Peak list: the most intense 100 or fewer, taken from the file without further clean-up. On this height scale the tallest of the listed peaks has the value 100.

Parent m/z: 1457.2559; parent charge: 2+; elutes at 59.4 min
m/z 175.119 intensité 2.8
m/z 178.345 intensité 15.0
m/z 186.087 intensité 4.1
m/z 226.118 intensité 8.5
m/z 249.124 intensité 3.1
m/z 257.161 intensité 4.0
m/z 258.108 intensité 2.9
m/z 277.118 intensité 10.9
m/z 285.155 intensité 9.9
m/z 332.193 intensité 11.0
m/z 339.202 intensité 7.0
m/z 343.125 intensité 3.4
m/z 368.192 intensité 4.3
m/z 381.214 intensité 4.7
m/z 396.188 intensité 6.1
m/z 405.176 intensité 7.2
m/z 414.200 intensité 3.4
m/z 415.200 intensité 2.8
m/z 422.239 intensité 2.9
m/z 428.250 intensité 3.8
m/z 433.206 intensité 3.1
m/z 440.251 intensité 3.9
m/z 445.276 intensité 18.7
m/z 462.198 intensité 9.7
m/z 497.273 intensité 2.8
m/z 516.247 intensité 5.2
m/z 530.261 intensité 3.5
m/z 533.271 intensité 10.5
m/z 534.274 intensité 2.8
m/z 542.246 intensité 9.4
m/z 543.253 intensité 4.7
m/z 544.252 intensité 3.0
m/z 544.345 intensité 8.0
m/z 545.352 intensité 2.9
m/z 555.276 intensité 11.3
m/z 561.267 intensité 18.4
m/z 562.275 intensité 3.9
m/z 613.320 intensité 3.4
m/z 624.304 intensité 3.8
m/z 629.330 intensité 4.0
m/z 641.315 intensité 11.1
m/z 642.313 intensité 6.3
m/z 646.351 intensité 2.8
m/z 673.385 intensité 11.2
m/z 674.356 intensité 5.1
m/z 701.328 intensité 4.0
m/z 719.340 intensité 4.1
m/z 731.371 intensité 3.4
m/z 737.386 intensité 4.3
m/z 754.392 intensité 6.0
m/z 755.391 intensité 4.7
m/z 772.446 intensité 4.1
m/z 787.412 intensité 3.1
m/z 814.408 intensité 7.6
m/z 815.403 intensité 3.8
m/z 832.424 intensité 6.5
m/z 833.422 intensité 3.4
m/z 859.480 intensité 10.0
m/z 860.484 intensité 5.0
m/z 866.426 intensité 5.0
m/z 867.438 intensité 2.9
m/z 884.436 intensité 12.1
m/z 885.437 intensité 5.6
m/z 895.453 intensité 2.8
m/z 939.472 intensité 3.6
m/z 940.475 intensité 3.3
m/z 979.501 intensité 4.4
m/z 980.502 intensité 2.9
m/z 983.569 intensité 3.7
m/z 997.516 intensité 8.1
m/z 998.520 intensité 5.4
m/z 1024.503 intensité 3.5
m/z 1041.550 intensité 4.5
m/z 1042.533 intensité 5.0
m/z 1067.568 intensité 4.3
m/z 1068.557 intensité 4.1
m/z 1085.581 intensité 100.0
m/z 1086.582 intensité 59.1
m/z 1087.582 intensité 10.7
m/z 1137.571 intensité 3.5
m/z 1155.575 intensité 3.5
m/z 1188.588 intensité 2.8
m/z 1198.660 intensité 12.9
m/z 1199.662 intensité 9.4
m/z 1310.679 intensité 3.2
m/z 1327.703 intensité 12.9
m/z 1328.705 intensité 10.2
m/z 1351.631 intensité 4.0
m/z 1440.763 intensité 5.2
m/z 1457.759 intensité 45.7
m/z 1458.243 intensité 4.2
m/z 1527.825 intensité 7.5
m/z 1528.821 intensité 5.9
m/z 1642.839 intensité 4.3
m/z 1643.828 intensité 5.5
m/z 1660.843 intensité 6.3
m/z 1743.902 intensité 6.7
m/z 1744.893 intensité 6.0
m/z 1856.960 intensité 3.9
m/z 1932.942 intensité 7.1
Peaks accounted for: int. QG (186.087); int. PQ (226.118); a2 (249.124); y2-H2O (257.161); int. EQ (258.108); b2 (277.118); int. QGV (285.155); y3 (332.193); int. PQL (339.202); b3 (405.176); int. EQGV (414.200); y4-NH3 (428.250); int. TPQL (440.251); y4 (445.276); b4 (462.198); a5 (533.271); a5 isotope (534.274); int. PESVE (542.246); int. PESVE isotope (543.253); int. PESVE 2nd isotope (544.252); y5 (544.345); y5 isotope (545.352); int. PQLTD (555.276); b5 (561.267); b5 isotope (562.275); int. PESVEV (641.315); int. PESVEV isotope (642.313); a6 (646.351); y6 (673.385); b6 (674.356); b7 (731.371); y7 (772.446); b8-H2O (814.408); b8 (832.424); b8 isotope (833.422); y8 (859.480); y8 isotope (860.484); y19^2 (1041.550); y10-H2O (1067.568); y10-NH3 (1068.557); y10 (1085.581); y10 isotope (1086.582); y10 2nd isotope (1087.582); y11 (1198.660); y11 isotope (1199.662); y12-NH3 (1310.679); y12 (1327.703); y12 isotope (1328.705); y14 (1527.825); y14 isotope (1528.821); y15 (1642.839); y16 (1743.902); y16 isotope (1744.893); y17 (1856.960)
Ranking: {"FEQGVIGTPQLTDSIEIPESVEVLGQK": 0.99}
PTMs: none; Chemical formula: C129H209N31O45; Calculated mass: 2912.5019 Da; Precursor error: -1.6 ppm; Share of listed intensity explained: 67%; Backbone bonds with an ion: 20 of 26; Observed mass: 2912.497 Da; Order not fixed by the main ion series: F1-E2, P9-Q10, S14-I15, P18-E19, G25-K27

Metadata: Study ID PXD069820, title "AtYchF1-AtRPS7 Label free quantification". Organism of origin: Arabidopsis thaliana. Peptides were produced with trypsin as the protease. Instrument: Orbitrap Fusion Lumos, HCD.